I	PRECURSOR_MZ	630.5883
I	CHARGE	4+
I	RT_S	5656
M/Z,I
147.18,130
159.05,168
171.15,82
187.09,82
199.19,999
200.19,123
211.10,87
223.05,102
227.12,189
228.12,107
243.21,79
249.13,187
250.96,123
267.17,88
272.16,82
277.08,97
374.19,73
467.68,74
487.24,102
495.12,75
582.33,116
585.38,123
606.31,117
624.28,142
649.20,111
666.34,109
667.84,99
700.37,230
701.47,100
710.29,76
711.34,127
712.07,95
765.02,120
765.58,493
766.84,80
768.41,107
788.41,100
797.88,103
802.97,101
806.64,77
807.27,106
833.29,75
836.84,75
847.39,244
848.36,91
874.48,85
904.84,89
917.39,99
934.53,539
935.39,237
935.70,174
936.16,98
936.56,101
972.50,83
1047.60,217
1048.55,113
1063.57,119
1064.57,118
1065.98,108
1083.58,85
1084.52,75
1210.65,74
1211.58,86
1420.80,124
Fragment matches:
  147.18 y1 +K
  487.24 y4 +PEN
  700.37 y6 +GR
  847.39 y7 +F
  934.53 y8 +S
  467.68 y8 2+
  1047.60 y9 +L
  1210.65 y10 +Y
  1420.80 y12 +PL
  972.50 y16 2+
  802.97 y20 3+
  227.12 b2 +LL
  836.84 b14 2+
  243.21 y2-H2O
  199.19 a2
  1065.98 y18 2+ or b18 2+
  701.47 y6 isotope
  848.36 y7 isotope
  935.39 y8 isotope
  1048.55 y9 isotope
Proposed peptides: {"LLYSVEHEKPLYLSFGRPENK": "confident"}
Calculated monoisotopic mass: 2518.3220 Da
Precursor error: +0.8 ppm
Intensity explained: 44%
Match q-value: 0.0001
Observed mass: 2518.324 Da

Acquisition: Sample organism: Mus musculus. The enzyme used for digestion was trypsin. Fragment tolerance: 0.5 m/z.